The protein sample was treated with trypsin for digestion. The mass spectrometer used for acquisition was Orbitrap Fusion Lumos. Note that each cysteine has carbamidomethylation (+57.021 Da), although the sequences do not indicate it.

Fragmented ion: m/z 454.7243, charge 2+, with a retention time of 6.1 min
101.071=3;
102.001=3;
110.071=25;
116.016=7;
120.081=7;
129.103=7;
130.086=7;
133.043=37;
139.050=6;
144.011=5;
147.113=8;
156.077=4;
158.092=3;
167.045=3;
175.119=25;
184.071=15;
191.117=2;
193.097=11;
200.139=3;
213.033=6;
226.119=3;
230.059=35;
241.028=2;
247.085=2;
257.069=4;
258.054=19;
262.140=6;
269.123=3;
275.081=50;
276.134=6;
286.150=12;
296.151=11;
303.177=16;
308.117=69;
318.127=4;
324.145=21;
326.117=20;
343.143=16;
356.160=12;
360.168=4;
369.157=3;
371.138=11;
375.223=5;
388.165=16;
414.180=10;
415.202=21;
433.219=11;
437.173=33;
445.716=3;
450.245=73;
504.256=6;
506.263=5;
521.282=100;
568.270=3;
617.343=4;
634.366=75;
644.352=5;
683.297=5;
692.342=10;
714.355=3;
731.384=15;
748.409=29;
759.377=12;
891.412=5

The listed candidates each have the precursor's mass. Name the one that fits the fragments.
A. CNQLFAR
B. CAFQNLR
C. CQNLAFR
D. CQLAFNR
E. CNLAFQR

Choose E, CNLAFQR.

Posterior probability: 99%
Peak labels: 101.071 imm(Q) | 120.081 imm(F) | 133.043 a1 | 158.092 y1-NH3 | 175.119 y1 | 247.085 a2 | 257.069 b2-H2O | 258.054 b2-NH3 | 275.081 b2 | 276.134 internal FQ | 286.150 y2-NH3 | 303.177 y2 | 360.168 a3 | 371.138 b3-NH3 | 388.165 b3 | 433.219 y3-NH3 | 445.716 precursor-H2O^2+ | 450.245 y3 | 504.256 y4-NH3 | 521.282 y4 | 617.343 y5-NH3 | 634.366 y5 | 731.384 y6-NH3 | 748.409 y6